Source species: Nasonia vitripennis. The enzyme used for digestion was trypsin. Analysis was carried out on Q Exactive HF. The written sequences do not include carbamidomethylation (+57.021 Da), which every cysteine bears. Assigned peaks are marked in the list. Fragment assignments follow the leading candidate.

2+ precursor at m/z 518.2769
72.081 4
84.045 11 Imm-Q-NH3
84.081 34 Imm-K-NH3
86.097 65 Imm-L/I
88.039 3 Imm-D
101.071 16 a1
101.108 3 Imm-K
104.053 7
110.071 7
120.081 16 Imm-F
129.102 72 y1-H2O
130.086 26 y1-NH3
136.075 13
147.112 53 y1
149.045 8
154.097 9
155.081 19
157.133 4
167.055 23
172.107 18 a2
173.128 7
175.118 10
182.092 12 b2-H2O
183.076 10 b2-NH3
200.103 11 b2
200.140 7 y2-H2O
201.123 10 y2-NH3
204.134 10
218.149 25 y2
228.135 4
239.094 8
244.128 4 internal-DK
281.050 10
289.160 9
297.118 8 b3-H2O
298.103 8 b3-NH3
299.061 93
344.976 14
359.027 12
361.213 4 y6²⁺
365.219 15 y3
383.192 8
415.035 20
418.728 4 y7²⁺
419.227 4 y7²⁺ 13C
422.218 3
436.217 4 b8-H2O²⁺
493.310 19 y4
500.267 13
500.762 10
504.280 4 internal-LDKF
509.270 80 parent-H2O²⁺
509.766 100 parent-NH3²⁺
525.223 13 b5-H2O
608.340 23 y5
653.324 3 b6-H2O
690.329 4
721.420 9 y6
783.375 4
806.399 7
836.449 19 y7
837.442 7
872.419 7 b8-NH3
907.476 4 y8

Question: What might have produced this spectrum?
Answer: QADLDKFAK
ID confidence: 99%

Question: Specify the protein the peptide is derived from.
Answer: Apolipophorins (100120378, A0A7M7G5E8), residues 722 to 730.

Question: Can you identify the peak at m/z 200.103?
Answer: Peak m/z 200.103 -> b2: the first 2 residues (QA), charge 1+.

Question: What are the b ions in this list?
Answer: b2.

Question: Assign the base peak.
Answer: For m/z 509.766, the assignment is parent-NH3²⁺: the whole peptide after loss of ammonia.